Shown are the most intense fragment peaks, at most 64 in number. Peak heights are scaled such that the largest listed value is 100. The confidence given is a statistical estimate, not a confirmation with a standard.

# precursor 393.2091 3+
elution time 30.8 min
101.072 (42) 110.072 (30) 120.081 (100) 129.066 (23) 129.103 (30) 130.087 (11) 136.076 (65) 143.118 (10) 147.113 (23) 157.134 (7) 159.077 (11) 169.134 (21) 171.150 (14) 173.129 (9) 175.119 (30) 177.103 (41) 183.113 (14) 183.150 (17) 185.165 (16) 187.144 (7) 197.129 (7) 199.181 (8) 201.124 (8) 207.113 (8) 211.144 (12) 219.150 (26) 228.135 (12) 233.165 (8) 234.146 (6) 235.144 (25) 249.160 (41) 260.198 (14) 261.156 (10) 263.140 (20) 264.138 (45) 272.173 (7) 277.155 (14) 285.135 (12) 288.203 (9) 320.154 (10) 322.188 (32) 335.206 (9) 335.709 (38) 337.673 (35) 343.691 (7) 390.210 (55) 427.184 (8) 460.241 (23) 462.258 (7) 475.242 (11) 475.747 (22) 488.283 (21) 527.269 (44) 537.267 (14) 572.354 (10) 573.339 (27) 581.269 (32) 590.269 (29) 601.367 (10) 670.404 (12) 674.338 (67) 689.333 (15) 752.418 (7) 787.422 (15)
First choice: GAVYIFHGASR
Estimated confidence: 99%
PTMs: none; Theoretical neutral mass: 1176.6040 Da; Precursor mass error: +1.3 ppm; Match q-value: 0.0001; Order taken from the database: G1-A2, G8-S10
Peak identities: 101.072 a2+, 110.072 immonium H, 120.081 immonium F, 129.066 b2+, 136.076 immonium Y, 159.077 int(AS), 175.119 y1+, 228.135 b3+, 235.144 int(VY-CO), 249.160 int(YI-CO), 263.140 int(VY), 264.138 y5++, 277.155 int(YI), 285.135 int(FH), 337.673 y6++, 390.210 y4+, 475.747 y8++, 527.269 y5+, 674.338 y6+, 787.422 y7+

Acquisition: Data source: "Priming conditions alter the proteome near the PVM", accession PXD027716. Organism(s): Mus musculus. Sample conditions: strain: T. gondii ME49 expressing GFP and luciferase; material: bone marrow-derived dendritic cells; treatment: Toxoplasma gondii infection; time: 2 h post-infection. The sample was digested using trypsin. Recorded with HCD fragmentation (instrument: Q Exactive HF).